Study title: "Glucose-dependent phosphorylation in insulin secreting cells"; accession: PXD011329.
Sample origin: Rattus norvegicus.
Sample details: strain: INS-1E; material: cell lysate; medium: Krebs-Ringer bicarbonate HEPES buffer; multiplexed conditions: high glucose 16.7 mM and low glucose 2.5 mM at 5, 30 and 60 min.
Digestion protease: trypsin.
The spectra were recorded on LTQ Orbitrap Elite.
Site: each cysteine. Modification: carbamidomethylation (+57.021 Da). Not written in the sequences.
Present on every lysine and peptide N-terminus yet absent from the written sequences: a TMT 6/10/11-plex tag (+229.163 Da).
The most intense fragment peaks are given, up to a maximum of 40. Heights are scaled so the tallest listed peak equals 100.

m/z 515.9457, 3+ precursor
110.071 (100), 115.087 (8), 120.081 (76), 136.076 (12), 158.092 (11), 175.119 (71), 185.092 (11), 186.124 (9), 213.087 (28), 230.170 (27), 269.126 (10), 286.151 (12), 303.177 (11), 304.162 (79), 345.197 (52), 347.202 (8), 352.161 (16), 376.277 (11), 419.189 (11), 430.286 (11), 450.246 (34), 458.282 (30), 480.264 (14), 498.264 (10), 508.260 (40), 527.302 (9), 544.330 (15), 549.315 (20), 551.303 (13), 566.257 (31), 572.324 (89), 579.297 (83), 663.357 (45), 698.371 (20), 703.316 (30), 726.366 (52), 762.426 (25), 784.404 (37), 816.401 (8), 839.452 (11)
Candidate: DLNPDVNVFQR - 99%
Modifications: only the fixed ones; Monoisotopic mass: 1544.8150 Da; Precursor error: +0.2 ppm; Bonds covered: 9 of 10; Source protein: V-type proton ATPase 116 kDa subunit a 1 (Atp6v0a1, P25286); Residues: 39-49; Protein's organism: Rattus norvegicus
Interpreted peaks: 572.324 = b3, 120.081 = F immonium, 175.119 = y1, 345.197 = b1, 663.357 = y5, 784.404 = b5, 450.246 = y3, 458.282 = b2, 213.087 = internal PD, 230.170 = tag ion, 762.426 = y6, 549.315 = y4, 544.330 = a3, 286.151 = y2-NH3, 430.286 = a2, 158.092 = y1-NH3, 185.092 = internal PD-CO, 303.177 = y2